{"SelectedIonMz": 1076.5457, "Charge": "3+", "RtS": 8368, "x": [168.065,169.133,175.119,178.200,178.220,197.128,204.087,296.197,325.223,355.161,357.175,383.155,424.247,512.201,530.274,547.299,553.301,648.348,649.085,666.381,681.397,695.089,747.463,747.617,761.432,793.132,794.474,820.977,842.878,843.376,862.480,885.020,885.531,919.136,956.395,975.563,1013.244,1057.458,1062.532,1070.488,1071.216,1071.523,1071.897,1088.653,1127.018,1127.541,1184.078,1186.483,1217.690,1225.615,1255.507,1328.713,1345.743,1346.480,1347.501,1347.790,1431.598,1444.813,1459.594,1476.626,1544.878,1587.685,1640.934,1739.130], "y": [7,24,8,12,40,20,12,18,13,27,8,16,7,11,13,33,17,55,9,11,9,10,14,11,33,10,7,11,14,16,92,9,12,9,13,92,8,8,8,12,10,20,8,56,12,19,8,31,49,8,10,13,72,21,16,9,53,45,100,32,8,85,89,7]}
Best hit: [Gln->pyro-Glu]-QGDVEC[Carbamidomethyl]QRTEC[Carbamidomethyl]IKPVVQEILTITPFQR
Probability correct: 99%
Calculated monoisotopic mass: 3226.6115 Da | Precursor mass error: +1.2 ppm | Bonds covered: 17 of 26 | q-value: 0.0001 | Precursor neutral mass: 3226.615 Da | Order not fixed by the main ion series: Q1-V4, C6-R8, T9-E10, C11-I12, P24-Q26
Ions assigned: 175.119 y1, 547.299 y4, 648.348 y5, 761.432 y6, 862.480 y7, 975.563 y8, 1088.653 y9, 1217.690 y10, 1345.743 y11, 1444.813 y12, 1640.934 y14, 820.977 y14^2, 885.020 y15^2, 383.155 b4, 512.201 b5, 956.395 b8, 1186.483 b10, 1459.594 b12, 1587.685 b13, 842.878 b14^2, 1070.488 b18^2, 1127.018 b19^2, 530.274 y4-17, 1328.713 y11-17, 355.161 a4, 1431.598 a12, 169.133 PV-28 internal, 197.128 PV internal, 296.197 PVV internal, 325.223 KPV internal, 357.175 VQE internal, 553.301 PVVQE internal, 666.381 PVVQEI internal, 843.376 b14^2+i

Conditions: Sample species: Macaca mulatta. Proteins were subjected to digestion with trypsin. The peptide ions were fragmented by HCD; the mass spectrometer was Orbitrap Fusion Lumos.